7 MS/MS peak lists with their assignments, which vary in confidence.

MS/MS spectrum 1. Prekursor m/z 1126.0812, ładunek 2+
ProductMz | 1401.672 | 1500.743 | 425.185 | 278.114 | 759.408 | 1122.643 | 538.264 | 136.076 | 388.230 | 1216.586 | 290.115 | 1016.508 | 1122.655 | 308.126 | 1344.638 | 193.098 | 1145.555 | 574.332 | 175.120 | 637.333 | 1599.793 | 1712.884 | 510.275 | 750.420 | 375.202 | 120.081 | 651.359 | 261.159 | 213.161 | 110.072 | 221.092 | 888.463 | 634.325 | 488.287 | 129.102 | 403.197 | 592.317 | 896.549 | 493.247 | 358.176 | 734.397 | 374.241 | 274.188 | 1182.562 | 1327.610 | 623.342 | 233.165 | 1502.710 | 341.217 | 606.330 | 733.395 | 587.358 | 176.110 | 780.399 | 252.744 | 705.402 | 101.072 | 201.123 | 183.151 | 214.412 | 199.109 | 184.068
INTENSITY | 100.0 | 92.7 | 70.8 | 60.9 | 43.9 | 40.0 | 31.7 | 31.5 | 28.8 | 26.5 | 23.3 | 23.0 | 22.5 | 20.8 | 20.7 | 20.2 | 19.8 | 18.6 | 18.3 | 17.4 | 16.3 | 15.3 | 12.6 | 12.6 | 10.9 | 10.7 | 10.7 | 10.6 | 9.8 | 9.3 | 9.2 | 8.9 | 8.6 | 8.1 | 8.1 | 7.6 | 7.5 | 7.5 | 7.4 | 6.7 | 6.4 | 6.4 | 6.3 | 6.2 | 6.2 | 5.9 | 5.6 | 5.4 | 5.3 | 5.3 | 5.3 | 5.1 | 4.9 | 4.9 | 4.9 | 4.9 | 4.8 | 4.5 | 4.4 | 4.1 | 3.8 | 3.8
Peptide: YNFILVVGQAEQEGQSVNVR picked at isotope +1 (very strong)
Calculated monoisotopic mass: 2249.1440 Da
Peak annotations:
m/z 175.12: y1
m/z 274.19: y2
m/z 388.23: y3
m/z 574.33: y5
m/z 759.41: y7
m/z 888.46: y8
m/z 1016.51: y9
m/z 1145.56: y10
m/z 1216.59: y11
m/z 1344.64: y12
m/z 1401.67: y13
m/z 1500.74: y14
m/z 1599.79: y15
m/z 1712.88: y16
m/z 278.11: b2
m/z 425.19: b3
m/z 538.26: b4
m/z 651.36: b5
m/z 750.42: b6
m/z 1327.61: y12-NH3
m/z 634.33: b5-NH3
m/z 733.40: b6-NH3
m/z 510.28: a4
m/z 213.16: int. LV
m/z 233.17: int. FI-CO
m/z 261.16: int. FI
m/z 374.24: int. FIL
m/z 375.20: int. NFI
m/z 488.29: int. NFIL
m/z 101.07: imm. Q
m/z 120.08: imm. F
m/z 136.08: imm. Y
m/z 734.40: b6-NH3 13C

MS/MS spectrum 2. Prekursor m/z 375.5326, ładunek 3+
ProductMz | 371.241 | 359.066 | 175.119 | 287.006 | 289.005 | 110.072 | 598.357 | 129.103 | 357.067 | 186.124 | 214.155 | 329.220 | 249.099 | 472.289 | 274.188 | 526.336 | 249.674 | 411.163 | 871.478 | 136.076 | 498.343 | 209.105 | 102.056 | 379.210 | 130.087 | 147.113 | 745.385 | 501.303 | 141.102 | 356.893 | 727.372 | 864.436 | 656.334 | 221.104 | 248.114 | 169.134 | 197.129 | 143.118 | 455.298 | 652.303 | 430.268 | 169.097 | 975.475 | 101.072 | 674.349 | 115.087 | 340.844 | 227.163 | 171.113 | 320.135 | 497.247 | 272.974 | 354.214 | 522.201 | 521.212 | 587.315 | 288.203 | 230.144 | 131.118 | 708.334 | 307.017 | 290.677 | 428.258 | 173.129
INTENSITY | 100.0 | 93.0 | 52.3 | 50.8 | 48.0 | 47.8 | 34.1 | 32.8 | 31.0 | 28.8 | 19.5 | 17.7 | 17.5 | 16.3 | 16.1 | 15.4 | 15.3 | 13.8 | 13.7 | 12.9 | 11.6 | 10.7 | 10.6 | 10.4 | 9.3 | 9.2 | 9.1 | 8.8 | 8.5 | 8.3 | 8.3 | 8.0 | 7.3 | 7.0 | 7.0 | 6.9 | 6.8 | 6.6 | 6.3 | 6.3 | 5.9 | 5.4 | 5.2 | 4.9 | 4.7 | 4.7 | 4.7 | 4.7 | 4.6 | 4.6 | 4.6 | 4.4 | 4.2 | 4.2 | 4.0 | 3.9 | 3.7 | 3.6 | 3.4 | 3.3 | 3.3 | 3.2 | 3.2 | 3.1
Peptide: LQHASDTPVR picked at isotope +1 (very strong)
Calculated monoisotopic mass: 1122.5782 Da
Peak annotations:
m/z 175.12: y1
m/z 274.19: y2
m/z 371.24: y3
m/z 186.12: y3^2+
m/z 472.29: y4
m/z 587.32: y5
m/z 674.35: y6
m/z 745.39: y7
m/z 379.21: b3
m/z 652.30: b6
m/z 354.21: y3-NH3
m/z 656.33: y6-H2O
m/z 727.37: y7-H2O
m/z 864.44: y8-H2O
m/z 497.25: y9-NH3^2+
m/z 214.16: a2
m/z 411.16: int. HASD
m/z 101.07: imm. Q
m/z 110.07: imm. H

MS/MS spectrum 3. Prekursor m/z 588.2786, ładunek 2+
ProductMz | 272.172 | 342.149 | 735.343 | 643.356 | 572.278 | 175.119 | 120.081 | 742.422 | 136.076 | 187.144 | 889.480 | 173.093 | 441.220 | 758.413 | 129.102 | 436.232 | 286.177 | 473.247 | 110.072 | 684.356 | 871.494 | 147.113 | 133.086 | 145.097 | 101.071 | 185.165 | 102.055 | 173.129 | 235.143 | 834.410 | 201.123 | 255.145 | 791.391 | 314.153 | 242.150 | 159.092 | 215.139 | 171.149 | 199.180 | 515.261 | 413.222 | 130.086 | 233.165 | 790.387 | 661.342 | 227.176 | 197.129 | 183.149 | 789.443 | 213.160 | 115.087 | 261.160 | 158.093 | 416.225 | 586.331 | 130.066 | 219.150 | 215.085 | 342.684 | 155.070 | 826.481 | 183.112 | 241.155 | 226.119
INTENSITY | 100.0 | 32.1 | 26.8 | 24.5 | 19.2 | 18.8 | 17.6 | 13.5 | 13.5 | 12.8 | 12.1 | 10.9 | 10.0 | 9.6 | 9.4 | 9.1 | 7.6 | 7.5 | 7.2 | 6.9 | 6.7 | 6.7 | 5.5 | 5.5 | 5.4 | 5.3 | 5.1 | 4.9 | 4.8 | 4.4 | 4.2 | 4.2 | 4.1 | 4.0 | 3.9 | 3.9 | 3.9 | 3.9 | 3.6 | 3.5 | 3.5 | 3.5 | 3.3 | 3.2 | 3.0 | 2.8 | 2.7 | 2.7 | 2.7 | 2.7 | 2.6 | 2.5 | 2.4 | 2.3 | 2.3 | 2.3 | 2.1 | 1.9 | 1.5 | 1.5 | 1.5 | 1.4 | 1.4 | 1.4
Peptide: C(+39.99)VVVYGGADPR (moderate)
Peak annotations:
m/z 175.12: y1
m/z 272.17: y2
m/z 515.26: y5
m/z 572.28: y6
m/z 735.34: y7
m/z 834.41: y8
m/z 342.15: b3
m/z 441.22: b4
m/z 158.09: y1-NH3
m/z 255.15: y2-NH3
m/z 215.09: a2
m/z 314.15: a3
m/z 413.22: a4
m/z 136.08: imm. Y

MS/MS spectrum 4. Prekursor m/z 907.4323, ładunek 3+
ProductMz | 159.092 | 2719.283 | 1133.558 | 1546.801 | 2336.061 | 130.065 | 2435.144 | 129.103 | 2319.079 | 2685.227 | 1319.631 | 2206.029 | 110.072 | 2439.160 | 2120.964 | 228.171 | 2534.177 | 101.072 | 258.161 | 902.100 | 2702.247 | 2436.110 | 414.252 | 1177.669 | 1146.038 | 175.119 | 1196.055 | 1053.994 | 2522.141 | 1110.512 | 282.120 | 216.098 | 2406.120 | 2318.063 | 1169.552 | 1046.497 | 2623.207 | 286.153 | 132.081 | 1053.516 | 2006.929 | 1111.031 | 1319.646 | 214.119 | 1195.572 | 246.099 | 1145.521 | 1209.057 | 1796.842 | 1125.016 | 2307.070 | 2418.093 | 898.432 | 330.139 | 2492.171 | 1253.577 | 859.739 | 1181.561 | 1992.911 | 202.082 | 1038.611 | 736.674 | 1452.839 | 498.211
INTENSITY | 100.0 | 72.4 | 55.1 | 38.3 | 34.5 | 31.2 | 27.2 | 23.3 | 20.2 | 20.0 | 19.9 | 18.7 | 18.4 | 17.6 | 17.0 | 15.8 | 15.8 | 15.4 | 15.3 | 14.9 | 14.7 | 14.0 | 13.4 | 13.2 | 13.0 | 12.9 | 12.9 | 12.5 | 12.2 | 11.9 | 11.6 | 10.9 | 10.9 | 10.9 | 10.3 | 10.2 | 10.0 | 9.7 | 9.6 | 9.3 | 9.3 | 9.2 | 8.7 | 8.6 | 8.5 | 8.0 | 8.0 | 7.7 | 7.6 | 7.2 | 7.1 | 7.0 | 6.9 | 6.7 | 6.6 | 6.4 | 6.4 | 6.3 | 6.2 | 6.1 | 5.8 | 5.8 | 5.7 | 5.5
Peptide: LEKEGESAPQLEGLEREGQAEVQR and a calcium ion in place of two protons (+37.947 Da), position not fixed by the fragments (weak)
Peak annotations:
m/z 175.12: y1
m/z 1110.51: y9
m/z 1111.03: y20^2+
m/z 2319.08: b21
m/z 2418.09: b22
m/z 286.15: y2-NH3
m/z 101.07: imm. Q

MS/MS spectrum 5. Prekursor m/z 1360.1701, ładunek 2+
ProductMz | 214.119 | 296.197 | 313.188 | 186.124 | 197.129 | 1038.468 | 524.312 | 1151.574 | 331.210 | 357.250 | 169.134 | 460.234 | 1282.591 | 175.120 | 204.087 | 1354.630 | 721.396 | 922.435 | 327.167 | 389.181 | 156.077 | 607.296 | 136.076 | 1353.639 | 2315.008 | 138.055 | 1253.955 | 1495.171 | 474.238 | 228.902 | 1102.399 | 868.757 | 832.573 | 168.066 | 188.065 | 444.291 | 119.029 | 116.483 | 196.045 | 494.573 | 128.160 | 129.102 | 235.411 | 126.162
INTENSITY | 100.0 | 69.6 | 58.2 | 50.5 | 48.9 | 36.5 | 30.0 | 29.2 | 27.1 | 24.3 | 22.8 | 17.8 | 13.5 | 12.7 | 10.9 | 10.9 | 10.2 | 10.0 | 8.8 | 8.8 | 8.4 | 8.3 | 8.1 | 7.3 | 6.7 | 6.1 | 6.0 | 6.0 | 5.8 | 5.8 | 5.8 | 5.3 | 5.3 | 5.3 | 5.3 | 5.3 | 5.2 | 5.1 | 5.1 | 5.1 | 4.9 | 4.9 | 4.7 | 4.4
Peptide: NVVPVVLDAGTDNAAMLSDDNYIGVR picked at isotope +1 (moderate) or NVVPVVLDAGTDN(+0.98)AAMLSDDNYIGVR (very weak)
Peak annotations for the first candidate:
m/z 175.12: y1
m/z 331.21: y3
m/z 444.29: y4
m/z 721.40: y6
m/z 1038.47: y9
m/z 1151.57: y10
m/z 1282.59: y11
m/z 1353.64: y12
m/z 214.12: b2
m/z 313.19: b3
m/z 186.12: a2
m/z 169.13: int. VP-CO
m/z 197.13: int. VP
m/z 296.20: int. VVP
m/z 136.08: imm. Y

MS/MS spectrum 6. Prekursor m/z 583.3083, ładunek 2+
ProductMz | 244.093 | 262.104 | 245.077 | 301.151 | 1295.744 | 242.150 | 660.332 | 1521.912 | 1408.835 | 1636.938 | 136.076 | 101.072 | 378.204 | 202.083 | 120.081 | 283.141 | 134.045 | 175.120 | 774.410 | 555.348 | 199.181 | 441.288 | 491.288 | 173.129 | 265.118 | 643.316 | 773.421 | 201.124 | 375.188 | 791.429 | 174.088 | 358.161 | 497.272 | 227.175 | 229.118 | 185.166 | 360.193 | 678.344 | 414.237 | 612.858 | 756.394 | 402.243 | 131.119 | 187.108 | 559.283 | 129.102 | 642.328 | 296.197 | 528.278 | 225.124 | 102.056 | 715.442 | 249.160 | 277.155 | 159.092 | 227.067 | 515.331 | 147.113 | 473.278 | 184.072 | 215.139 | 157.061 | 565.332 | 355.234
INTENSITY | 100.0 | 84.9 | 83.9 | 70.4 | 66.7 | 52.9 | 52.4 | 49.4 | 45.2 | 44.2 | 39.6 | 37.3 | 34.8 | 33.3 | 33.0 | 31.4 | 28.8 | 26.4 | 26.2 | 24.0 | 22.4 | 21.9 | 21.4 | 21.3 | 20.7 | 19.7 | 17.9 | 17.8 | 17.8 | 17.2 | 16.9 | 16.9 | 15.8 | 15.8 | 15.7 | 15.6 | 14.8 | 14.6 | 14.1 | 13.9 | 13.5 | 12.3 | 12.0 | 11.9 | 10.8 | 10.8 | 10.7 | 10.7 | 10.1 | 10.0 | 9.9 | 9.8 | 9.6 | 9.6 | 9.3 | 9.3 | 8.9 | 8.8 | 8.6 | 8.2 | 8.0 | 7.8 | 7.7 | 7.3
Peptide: NSVLTYLLQD (very strong)
Calculated monoisotopic mass: 1164.6027 Da
Peak annotations:
m/z 134.05: y1
m/z 262.10: y2
m/z 375.19: y3
m/z 202.08: b2
m/z 301.15: b3
m/z 414.24: b4
m/z 678.34: b6
m/z 791.43: b7
m/z 244.09: y2-H2O
m/z 245.08: y2-NH3
m/z 358.16: y3-NH3
m/z 184.07: b2-H2O
m/z 283.14: b3-H2O
m/z 497.27: b5-H2O
m/z 660.33: b6-H2O
m/z 773.42: b7-H2O
m/z 774.41: b7-NH3
m/z 174.09: a2
m/z 187.11: int. SV
m/z 199.18: int. LL-CO
m/z 215.14: int. LT
m/z 227.18: int. LL
m/z 242.15: int. LQ
m/z 249.16: int. YL-CO
m/z 265.12: int. TY
m/z 277.16: int. YL
m/z 355.23: int. LLQ
m/z 360.19: int. LTY-H2O
m/z 378.20: int. LTY
m/z 491.29: int. LTYL
m/z 101.07: imm. Q
m/z 136.08: imm. Y

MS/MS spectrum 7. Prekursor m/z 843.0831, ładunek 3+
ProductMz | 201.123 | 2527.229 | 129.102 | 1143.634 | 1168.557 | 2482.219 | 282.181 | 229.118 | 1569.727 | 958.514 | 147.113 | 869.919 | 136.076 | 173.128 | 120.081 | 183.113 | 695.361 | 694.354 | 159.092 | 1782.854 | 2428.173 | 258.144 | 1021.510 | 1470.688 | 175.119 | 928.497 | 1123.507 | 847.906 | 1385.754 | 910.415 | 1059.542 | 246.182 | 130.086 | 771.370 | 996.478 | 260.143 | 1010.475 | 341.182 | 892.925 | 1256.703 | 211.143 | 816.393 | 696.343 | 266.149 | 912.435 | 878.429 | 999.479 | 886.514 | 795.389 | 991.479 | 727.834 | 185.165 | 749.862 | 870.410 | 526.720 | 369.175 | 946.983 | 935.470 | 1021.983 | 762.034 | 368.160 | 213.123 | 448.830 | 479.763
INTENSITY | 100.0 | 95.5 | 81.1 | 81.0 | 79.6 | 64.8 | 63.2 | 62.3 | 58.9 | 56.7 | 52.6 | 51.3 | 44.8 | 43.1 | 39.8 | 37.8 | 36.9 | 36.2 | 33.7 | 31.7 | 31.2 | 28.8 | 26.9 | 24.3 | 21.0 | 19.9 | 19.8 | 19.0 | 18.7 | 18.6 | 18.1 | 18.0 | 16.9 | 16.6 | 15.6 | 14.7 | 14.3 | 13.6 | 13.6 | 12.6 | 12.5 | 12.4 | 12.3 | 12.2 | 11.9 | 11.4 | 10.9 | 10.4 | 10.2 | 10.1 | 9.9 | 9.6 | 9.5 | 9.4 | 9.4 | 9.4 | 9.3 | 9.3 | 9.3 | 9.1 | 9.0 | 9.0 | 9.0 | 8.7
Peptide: VETGVMKPGDVVTFAPANVTTEVK, carrying a calcium ion in place of two protons (+37.947 Da) at an undetermined site (weak)
Peak annotations:
m/z 147.11: y1
m/z 246.18: y2
m/z 958.51: y9
m/z 479.76: y9^2+
m/z 1782.85: y17
m/z 1021.51: y19^2+
m/z 2428.17: y23
m/z 229.12: b2
m/z 526.72: b10^2+
m/z 749.86: b14^2+
m/z 1569.73: b15
m/z 129.10: y1-H2O
m/z 130.09: y1-NH3
m/z 946.98: y18-H2O^2+
m/z 369.18: b4-H2O
m/z 201.12: a2
m/z 2527.23: p
m/z 258.14: int. TGV
m/z 120.08: imm. F

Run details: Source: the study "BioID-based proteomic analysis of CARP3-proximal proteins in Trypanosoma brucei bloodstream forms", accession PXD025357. The material is from Trypanosoma brucei. The proteins underwent trypsin digestion. Note that the instrument was Q Exactive. These are deconvoluted peaks, so an ion of higher charge, the precursor included, can appear at its 1+ m/z.